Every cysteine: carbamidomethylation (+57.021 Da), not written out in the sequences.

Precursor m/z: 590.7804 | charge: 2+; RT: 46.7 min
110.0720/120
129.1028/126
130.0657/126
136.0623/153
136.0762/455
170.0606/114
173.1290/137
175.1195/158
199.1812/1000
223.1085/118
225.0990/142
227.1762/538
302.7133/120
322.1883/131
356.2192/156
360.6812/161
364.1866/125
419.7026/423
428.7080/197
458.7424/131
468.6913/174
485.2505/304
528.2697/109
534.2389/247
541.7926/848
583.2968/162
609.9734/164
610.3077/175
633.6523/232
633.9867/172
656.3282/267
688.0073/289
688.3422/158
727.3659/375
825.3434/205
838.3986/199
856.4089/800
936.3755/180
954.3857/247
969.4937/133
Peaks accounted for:
| m/z | ion |
|---|---|
| 175.1195 | y1 +R |
| 322.1883 | y2 +F |
| 825.3434 | y6 |
| 954.3857 | y7 +E |
| 534.2389 | y8++ +L |
| 227.1762 | b2 +LL |
| 356.2192 | b3 +E |
| 528.2697 | y4-H3PO4 |
| 656.3282 | y5-H3PO4 |
| 727.3659 | y6-H3PO4 |
| 364.1866 | y6-H3PO4++ |
| 856.4089 | y7-H3PO4 |
| 936.3755 | y7-H2O |
| 428.7080 | y7-H3PO4++ |
| 468.6913 | y7-H2O++ |
| 969.4937 | y8-H3PO4 |
| 485.2505 | y8-H3PO4++ |
| 199.1812 | a2 |
| 541.7926 | precursor-H3PO4++ |
| 110.0720 | immonium H |
Putative peptide: LLEAQS(ph)HFR
Estimated confidence: near certain
Mods: phosphorylation on S6; Calculated mass: 1179.5438 Da; Precursor error: +2.1 ppm; Backbone bonds with an ion: 5 of 8; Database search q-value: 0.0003; Stretches of unproven order: A4-H7

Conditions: Species: Homo sapiens. Recorded for this sample: material: brain tissue, perirhinal cortex; clinical group: Alzheimer's disease (Braak stage III-IV); extract: Fe(III)-IMAC phosphopeptide enrichment. Protease for the digest: trypsin. Acquired on Q Exactive HF with HCD.